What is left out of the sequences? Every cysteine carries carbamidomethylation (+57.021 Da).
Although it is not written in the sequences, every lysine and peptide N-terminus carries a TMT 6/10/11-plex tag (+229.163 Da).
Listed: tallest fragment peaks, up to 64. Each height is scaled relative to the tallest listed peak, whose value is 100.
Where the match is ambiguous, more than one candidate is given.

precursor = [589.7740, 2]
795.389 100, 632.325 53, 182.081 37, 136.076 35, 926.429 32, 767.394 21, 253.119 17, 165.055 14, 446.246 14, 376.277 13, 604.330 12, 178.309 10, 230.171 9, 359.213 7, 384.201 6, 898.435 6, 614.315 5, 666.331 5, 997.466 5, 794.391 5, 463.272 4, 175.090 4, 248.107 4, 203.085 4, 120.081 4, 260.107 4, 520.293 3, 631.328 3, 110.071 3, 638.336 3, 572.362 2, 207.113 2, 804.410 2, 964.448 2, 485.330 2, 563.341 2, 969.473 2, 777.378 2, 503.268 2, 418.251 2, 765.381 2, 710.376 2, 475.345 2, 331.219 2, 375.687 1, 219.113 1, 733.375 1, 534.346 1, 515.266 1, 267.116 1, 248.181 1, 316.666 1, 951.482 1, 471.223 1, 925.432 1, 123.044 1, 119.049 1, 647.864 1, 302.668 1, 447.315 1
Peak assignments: 182.081 y1 +Y; 253.119 y2 +A; 359.213 b1 +E; 446.246 b2 +S; 632.325 b3 +W; 795.389 b4 +Y; 926.429 b5 +M; 997.466 b6 +A; 614.315 b3-H2O; 777.378 b4-H2O; 331.219 a1; 418.251 a2; 604.330 a3; 767.394 a4; 898.435 a5; 969.473 a6; 175.090 int. MA-CO; 203.085 int. MA; 136.076 immonium Y; 230.171 whole tag
ID: ESWYMAY
Estimated confidence: 99%
Mods: only the fixed ones
Formula: C53[13C]4H76N9[15N]O15S
Calculated monoisotopic mass: 1177.5317 Da
Precursor error: +1.5 ppm
Intensity explained: 75%
Backbone bonds with an ion: 6 of 6
Order taken from the database: none

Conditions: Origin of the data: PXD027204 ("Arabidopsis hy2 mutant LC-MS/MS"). Sample species: Arabidopsis thaliana. Sample conditions: strain: Col-4; material: seedlings; genotype: wild type; medium: half-strength Murashige and Skoog, 1% sucrose, agar; fraction: 5. The proteins underwent trypsin digestion. Fragmentation by HCD; spectra measured on Orbitrap Fusion Lumos.